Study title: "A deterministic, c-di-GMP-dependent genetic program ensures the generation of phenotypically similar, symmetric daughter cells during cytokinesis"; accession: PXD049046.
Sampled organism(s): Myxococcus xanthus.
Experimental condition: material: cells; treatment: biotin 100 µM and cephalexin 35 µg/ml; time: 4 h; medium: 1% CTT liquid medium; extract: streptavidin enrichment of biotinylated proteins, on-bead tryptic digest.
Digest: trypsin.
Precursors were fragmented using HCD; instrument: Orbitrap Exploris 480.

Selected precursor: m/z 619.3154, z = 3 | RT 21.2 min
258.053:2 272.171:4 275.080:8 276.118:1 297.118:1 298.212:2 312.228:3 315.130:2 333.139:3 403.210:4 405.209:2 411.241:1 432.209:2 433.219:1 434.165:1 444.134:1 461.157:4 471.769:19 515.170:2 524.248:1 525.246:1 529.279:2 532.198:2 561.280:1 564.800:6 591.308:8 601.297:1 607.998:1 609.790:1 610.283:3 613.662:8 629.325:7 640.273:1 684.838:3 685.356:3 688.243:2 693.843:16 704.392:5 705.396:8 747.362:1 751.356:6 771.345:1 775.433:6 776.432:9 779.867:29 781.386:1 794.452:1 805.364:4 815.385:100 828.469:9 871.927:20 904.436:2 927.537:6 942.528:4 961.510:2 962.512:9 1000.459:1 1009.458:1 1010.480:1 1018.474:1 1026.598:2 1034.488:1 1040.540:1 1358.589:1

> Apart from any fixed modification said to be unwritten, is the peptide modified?
No, nothing to report.

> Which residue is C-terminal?
Arginine (R).

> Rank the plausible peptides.
ILAGDEEADMGNIVRPR, 99%

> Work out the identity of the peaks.
y2 = 272.171 | b3 = 298.212 | y8^2 = 471.769 | y9^2 = 529.279 | y10^2 = 564.800 | y11^2 = 629.325 | y12-H2O^2 = 684.838 | y12^2 = 693.843 | y13^2 = 751.356 | y14^2 = 779.867 | y15^2 = 815.385 | y16^2 = 871.927 | y8 = 942.528
Apparently also in the isolation window: EGQNLDFVGGAE (2+, m/z 618.28): y3 = 276.118 | b3 = 315.130 | y4 = 333.139 | y5 = 432.209